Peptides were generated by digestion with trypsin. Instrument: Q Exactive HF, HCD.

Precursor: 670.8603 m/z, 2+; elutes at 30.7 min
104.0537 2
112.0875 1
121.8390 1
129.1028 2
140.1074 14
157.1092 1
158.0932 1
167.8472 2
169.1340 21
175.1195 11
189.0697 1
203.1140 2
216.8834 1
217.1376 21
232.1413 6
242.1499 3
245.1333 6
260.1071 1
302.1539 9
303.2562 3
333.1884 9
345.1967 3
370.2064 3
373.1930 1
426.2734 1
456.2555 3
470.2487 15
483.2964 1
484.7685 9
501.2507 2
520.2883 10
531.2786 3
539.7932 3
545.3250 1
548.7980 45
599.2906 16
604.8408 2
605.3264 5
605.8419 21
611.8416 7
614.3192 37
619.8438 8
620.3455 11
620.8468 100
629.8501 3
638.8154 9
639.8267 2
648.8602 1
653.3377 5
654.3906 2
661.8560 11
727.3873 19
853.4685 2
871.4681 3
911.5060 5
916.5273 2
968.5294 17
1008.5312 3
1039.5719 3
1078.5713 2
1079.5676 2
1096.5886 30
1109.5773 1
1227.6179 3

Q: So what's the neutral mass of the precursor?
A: 1339.706 Da, calculated as (m/z − 1.00728) × 2.

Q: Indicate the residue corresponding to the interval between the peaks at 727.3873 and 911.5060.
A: A difference of 184.1187 is observed; it matches lysine (K) with propionylation, residue mass 184.1212.

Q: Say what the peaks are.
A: 548.7980 (y10²⁺) | 614.3192 (y11²⁺) | 1096.5886 (y10) | 217.1376 (a2) | 727.3873 (y6) | 968.5294 (y8) | 599.2906 (y5) | 470.2487 (y4) | 661.8560 (precursor-H2O²⁺) | 175.1195 (y1) | 520.2883 (y9²⁺) | 484.7685 (y8²⁺) | 302.1539 (b3) | 333.1884 (y3) | 232.1413 (y2) | 245.1333 (b2) | 911.5060 (y7) | 242.1499 (internal GK[Propionyl]) | 370.2064 (internal GAGK[Propionyl]) | 1039.5719 (y9) | 456.2555 (y7²⁺) | 539.7932 (y10-H2O²⁺) | 1008.5312 (b9) | 871.4681 (b8) | 345.1967 (a4) | 1079.5676 (y10-NH3) | 1078.5713 (y10-H2O) | 853.4685 (b8-H2O) | 104.0537 (Imm-M) | 373.1930 (b4) | 158.0932 (y1-NH3) | 189.0697 (internal MG) | 260.1071 (internal MGA) | 112.0875 (Imm-R-NH3) | 157.1092 (y1-H2O) | 1109.5773 (b10)

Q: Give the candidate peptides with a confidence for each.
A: LMGAGK[Propionyl]KEHTGR
Certainty: 90%

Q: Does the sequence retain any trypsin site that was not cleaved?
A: n = 1; after K7.